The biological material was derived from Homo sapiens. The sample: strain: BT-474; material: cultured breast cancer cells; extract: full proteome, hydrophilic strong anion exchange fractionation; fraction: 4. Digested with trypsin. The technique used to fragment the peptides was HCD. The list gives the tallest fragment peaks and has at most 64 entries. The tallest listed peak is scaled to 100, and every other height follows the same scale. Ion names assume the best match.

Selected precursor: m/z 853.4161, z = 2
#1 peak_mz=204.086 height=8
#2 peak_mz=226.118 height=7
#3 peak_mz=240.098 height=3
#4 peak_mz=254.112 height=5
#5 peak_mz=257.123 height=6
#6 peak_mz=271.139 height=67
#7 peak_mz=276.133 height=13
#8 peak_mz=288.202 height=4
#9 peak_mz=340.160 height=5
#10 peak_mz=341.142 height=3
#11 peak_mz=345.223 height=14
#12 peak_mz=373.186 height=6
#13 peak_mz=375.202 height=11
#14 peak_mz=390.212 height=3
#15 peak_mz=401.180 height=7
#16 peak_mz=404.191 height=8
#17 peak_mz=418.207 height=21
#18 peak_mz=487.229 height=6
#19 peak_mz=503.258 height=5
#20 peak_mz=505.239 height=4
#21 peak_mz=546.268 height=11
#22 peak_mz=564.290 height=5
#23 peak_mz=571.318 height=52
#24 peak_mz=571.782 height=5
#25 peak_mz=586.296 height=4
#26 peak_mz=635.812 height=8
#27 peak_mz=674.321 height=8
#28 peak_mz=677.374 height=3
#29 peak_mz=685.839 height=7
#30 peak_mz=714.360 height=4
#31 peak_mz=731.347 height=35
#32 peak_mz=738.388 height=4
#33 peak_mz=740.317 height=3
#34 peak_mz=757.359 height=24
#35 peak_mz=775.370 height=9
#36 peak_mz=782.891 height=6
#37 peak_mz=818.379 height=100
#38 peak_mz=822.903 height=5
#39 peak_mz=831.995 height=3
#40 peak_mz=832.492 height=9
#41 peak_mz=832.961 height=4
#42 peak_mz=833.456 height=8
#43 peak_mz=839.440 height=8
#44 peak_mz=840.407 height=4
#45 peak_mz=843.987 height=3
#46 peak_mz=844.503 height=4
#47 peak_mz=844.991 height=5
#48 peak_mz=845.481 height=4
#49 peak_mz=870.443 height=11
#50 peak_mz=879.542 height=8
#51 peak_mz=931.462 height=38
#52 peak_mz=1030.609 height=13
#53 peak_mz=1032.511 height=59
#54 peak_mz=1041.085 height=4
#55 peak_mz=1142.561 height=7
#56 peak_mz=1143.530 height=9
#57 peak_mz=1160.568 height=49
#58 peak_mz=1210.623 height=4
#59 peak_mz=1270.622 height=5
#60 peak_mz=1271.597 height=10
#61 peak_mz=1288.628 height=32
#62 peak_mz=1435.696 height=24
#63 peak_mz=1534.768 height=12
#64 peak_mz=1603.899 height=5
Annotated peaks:
- y2 +LR, 288.202
- y3 +G, 345.223
- y5 +PE, 571.318
- y6 +C(cam), 731.347
- y7 +S, 818.379
- y8 +I, 931.462
- y9 +T, 1032.511
- y10 +Q, 1160.568
- y11 +Q, 1288.628
- y12 +F, 1435.696
- y13 +V, 1534.768
- b2 +(carb)-QV, 271.139
- b3 +F, 418.207
- b4 +Q, 546.268
- b5 +Q, 674.321
- b6 +T, 775.370
- y10-H2O, 1142.561
- y10-H2O++, 571.782
- y11-H2O, 1270.622
- y11-NH3, 1271.597
- y11-H2O++, 635.812
- b2-NH3, 254.112
- b3-NH3, 401.180
- b6-H2O, 757.359
- b7-H2O, 870.443
- a3, 390.212
- int(QQ), 257.123
- int(FQ), 276.133
- int(VFQ), 375.202
- int(FQQ), 404.191
- int(VFQQ), 503.258
- int(FQQT), 505.239
Possible identities:
1. (carb)-QVFQQTISC(cam)PEGLR [99%]
PTMs: carbamylation on the N-terminus and carbamidomethylation on C9
Chemical formula: C72H116N22O24S
Calculated monoisotopic mass: 1704.8254 Da
Mass error: -4.5 ppm
Share of listed intensity explained: 79%
Backbone bonds with an ion: 11 of 13
Taxon: Homo sapiens
Order not fixed by the main ion series: P10-E11, L13-R14